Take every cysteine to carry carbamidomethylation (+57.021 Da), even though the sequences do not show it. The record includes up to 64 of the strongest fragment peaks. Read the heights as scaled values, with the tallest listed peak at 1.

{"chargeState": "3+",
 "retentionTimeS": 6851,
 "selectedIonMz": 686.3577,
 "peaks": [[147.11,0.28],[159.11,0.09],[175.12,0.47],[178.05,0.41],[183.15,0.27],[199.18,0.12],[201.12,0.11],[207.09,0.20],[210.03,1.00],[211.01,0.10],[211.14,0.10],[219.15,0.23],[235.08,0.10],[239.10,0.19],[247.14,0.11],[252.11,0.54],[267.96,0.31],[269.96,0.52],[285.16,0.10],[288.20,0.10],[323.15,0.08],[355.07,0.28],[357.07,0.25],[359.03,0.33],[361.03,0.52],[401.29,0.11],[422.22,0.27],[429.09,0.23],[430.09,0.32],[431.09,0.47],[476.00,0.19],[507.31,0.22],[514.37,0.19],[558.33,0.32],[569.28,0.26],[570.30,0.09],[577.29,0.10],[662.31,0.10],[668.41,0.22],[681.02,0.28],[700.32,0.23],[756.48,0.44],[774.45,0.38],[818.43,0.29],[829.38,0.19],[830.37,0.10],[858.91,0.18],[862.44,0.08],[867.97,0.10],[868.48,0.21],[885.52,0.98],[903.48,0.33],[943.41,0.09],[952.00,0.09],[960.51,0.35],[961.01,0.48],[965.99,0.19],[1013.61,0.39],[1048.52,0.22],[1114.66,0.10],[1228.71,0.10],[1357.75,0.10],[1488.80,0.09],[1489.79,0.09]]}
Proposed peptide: HNAVFMENTKENQLLLR - 99%
Mods: none; Chemical formula: C89H145N27O27S; Calculated mass: 2056.0524 Da; From protein: RE33833p (RpL7-like, Q8SYU2); Position in protein: 126-142; Species: Drosophila melanogaster
Fragment assignments:
mz,ion
885.52,y7
252.11,b2
961.01,y16++ isotope
175.12,y1
756.48,y6
1013.61,y8
960.51,y16++
903.48,y15++
818.43,y13++
422.22,b4
569.28,b5
700.32,b6
219.15,internal VF-CO
507.31,y8++
868.48,y7-NH3
829.38,b7
514.37,y4
401.29,y3
247.14,internal VF
235.08,b2-NH3
285.16,internal NAV
867.97,y14++
1357.75,y11
1228.71,y10
288.20,y2
1114.66,y9
943.41,b8
952.00,y16-NH3++
1488.80,y12
323.15,b3

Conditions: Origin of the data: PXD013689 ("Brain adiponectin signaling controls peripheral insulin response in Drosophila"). In terms of species, the sample is from Drosophila melanogaster. Proteins were cut into peptides with trypsin. The instrument in this experiment was Q Exactive.